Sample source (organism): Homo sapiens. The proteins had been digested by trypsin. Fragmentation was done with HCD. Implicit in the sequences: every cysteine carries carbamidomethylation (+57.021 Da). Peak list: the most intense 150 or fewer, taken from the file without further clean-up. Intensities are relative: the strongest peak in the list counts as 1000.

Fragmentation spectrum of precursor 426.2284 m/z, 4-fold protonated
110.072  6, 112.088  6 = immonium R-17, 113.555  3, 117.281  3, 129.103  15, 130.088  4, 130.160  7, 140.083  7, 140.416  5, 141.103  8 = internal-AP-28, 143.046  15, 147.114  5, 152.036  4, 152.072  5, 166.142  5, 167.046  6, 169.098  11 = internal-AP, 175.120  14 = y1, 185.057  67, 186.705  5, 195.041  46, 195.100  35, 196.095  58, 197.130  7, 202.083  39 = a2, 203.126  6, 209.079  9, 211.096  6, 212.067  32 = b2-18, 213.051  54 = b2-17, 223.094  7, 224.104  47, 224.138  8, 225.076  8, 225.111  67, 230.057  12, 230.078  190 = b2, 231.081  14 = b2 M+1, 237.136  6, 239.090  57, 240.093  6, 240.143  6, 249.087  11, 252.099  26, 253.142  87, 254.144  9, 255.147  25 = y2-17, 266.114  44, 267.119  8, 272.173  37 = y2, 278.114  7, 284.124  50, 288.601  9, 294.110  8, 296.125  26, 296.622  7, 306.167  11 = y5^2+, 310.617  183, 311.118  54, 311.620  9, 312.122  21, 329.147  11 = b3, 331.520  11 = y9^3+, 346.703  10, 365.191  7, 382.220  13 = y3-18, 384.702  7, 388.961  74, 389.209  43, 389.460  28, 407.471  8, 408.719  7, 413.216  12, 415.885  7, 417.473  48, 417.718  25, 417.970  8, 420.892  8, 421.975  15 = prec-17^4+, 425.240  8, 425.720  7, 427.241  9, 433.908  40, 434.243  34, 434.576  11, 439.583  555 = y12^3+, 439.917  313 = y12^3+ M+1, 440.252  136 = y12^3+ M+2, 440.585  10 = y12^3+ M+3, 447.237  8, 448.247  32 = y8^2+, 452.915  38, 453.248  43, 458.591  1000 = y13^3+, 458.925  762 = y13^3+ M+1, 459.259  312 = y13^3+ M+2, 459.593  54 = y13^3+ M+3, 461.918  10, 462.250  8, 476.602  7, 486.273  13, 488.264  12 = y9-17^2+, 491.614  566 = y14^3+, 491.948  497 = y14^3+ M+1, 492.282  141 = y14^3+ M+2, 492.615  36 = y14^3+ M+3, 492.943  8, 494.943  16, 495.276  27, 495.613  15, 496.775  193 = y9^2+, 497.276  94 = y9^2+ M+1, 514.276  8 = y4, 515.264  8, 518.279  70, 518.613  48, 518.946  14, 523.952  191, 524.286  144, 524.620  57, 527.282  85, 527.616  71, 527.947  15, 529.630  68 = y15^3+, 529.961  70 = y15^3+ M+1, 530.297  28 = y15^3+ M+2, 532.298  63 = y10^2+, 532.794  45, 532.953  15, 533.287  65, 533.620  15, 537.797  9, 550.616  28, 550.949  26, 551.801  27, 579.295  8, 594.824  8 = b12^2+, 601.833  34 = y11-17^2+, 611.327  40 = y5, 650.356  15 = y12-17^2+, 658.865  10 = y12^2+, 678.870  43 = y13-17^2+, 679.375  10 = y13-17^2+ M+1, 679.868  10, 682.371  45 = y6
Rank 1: DNVGPRAPGRAPNQPR
Confidence: 0.99
Share of listed intensity explained: 68%
Source protein: Protein DDI1 homolog 1 (DDI1, Q8WTU0)
Protein's organism: Homo sapiens
Order not shown by the fragments: P5-R6, G9-R10, N13-Q14